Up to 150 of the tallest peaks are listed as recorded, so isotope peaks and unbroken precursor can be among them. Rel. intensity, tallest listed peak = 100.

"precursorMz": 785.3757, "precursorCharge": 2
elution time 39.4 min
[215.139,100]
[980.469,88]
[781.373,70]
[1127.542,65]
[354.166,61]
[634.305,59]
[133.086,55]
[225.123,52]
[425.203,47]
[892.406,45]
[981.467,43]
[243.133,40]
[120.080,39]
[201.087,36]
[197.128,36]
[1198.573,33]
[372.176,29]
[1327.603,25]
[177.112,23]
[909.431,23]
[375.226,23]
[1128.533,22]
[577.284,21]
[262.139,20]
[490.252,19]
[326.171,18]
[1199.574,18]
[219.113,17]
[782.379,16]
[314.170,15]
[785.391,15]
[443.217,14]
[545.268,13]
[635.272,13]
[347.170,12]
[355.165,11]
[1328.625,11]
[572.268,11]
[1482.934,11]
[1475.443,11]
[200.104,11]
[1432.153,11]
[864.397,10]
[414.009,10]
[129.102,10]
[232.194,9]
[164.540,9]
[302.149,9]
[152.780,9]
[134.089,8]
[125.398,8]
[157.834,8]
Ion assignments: imm F 120.080, y1-H2O 129.102, AQ internal 200.104, EA internal 201.087, a2 215.139, AF internal 219.113, b2-H2O 225.123, b2 243.133, y2 262.139, LEA internal 314.170, FAQ internal 347.170, b3-H2O 354.166, b3-H2O M+1 355.165, b3 372.176, y3 375.226, b4-H2O 425.203, b4 443.217, y4 490.252, b5-H2O 572.268, y5 577.284, y6 634.305, y7 781.373, y7 M+1 782.379, y8-NH3 892.406, y8 909.431, y9 980.469, y9 M+1 981.467, y10 1127.542, y11 1198.573, y11 M+1 1199.574, y12 1327.603
Proposed sequence: ELEAFAQFGSDLDK
ID confidence: 99%
Backbone bonds with an ion: 11 of 13 | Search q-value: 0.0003 | Neutral mass: 1568.737 Da

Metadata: The peptides result from digestion with trypsin. Spectra from Q Exactive HF, fragmentation method HCD.